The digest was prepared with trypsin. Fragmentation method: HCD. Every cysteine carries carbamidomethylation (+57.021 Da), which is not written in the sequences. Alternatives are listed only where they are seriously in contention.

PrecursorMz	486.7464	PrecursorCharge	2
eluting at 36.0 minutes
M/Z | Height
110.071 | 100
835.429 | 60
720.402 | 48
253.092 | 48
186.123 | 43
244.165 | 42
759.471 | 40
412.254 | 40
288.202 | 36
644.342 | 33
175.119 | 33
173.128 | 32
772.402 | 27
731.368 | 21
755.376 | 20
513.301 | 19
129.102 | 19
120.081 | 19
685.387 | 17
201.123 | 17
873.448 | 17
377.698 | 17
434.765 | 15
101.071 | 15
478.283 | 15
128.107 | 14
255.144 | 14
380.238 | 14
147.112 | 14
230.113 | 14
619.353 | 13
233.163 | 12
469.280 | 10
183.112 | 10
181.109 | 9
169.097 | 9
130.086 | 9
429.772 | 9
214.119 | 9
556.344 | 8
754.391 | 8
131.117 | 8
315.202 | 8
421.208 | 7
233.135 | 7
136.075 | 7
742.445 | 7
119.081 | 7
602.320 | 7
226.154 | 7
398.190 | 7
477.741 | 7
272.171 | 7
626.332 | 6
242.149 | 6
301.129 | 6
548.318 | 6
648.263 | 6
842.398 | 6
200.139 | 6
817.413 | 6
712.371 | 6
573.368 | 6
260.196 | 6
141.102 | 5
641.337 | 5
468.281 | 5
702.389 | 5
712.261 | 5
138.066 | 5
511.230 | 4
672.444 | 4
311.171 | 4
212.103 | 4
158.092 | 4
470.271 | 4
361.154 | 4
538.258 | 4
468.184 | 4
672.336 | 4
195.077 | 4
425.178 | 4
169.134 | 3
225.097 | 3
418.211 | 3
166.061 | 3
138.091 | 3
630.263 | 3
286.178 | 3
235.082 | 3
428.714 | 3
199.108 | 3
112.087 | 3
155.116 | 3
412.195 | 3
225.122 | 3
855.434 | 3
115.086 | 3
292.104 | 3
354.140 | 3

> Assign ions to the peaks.
- 175.119: y1
- 272.171: y2
- 548.318: y4
- 619.353: y5
- 720.402: y6
- 835.429: y7
- 253.092: b2
- 354.140: b3
- 425.178: b4
- 538.258: b5
- 158.092: y1-NH3
- 255.144: y2-NH3
- 702.389: y6-H2O
- 817.413: y7-H2O
- 235.082: b2-H2O
- 225.097: a2
- 477.741: prec-H2O++
- 286.178: internal TAL
- 110.071: immonium H
- 112.087: immonium R-NH3
- 136.075: immonium Y

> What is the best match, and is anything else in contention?
HDTALYPR (prob. 99%)
Likely co-fragmented peptide: VTQMTPAPK (2+, m/z 486.76): y1 147.112, b2 201.123, y2 244.165, y3 315.202, y4 412.254, y5 513.301, y6 644.342, y7 772.402, y8 873.448